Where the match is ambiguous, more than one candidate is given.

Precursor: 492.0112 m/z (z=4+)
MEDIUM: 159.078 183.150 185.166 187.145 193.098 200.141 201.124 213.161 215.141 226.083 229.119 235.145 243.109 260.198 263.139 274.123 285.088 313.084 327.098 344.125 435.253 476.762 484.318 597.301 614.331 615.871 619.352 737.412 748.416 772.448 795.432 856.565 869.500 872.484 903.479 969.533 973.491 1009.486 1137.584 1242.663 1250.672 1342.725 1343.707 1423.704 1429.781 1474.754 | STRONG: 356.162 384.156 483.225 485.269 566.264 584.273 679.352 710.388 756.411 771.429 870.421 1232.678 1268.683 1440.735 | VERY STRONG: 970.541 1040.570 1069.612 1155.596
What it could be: {"(cam)-YYVTIIDAPGHRDFIK": 0.70, "something unlisted": 0.30}
Marked peaks: internal TI-28 (187.15); a1 (193.10); internal VT (201.12); internal TI (215.14); internal ID (229.12); internal YV-28 (235.15); y2 (260.20); internal YV (263.14); a2 (356.16); b2 (384.16); b3 (483.23); y8^2+ (485.27); b4-18 (566.26); b4 (584.27); b5-18 (679.35); y7 (872.48); y8 (969.53); y9 (1040.57); y10-18 (1137.58); y10 (1155.60); y11-18 (1250.67); y11 (1268.68)

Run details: The material is from Homo sapiens. Cleaved with trypsin. These spectra were measured on Orbitrap Exploris 480. Fragment peaks have been charge-reduced to 1+ wherever their charge could be determined.